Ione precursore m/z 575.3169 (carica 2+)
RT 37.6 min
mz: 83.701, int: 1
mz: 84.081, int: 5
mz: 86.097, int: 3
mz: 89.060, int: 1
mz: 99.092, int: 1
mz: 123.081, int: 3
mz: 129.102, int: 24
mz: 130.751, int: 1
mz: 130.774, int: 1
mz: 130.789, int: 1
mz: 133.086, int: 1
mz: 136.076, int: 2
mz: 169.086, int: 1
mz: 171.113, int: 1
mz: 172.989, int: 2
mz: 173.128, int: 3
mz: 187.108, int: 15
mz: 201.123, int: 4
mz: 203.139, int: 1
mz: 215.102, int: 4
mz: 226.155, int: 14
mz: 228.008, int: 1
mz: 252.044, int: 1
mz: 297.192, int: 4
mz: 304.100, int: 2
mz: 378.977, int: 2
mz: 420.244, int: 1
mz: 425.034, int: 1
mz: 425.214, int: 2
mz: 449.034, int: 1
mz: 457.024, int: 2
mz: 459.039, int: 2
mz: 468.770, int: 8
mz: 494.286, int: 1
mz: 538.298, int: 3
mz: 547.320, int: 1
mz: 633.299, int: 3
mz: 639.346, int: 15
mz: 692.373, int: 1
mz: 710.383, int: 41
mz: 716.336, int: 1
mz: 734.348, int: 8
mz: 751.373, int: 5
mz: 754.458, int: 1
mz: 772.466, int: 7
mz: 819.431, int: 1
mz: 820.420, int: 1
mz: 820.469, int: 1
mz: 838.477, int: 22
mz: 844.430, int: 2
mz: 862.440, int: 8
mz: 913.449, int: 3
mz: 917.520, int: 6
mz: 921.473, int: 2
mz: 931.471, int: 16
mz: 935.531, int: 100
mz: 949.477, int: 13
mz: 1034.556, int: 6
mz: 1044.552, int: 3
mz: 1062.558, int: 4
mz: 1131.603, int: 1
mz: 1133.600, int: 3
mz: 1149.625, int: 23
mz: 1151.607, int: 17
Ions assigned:
| m/z | ion |
|---|---|
| 425.214 | y3 |
| 538.298 | y4 |
| 639.346 | y5 |
| 710.383 | y6 |
| 838.477 | y7 |
| 935.531 | y8 |
| 215.102 | b2 |
| 692.373 | y6-H2O |
| 820.469 | y7-H2O |
| 917.520 | y8-H2O |
| 187.108 | a2 |
| 1149.625 | prec |
| 173.128 | IS-CO internal |
| 201.123 | IS internal |
| 226.155 | PK internal |
| 297.192 | PKA internal |
| 84.081 | Imm-K-NH3 |
| 86.097 | Imm-L/I |
| 136.076 | Imm-Y |
Candidate sequences:
- DVPKATISRY (prob. 0.99)
Modified residues: none; Explained intensity: 61%; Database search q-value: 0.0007; Organism: Homo sapiens; Precursor neutral mass: 1148.619 Da

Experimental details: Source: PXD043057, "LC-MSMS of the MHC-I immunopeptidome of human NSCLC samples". Sample: Homo sapiens. Recorded for this sample: material: lung tumor tissue; clinical group: non-small cell lung carcinoma; extract: MHC class I immunoprecipitation (W6/32), eluted peptides. Take into account that no protease digestion was applied to these peptides. Instrument: orbitrap.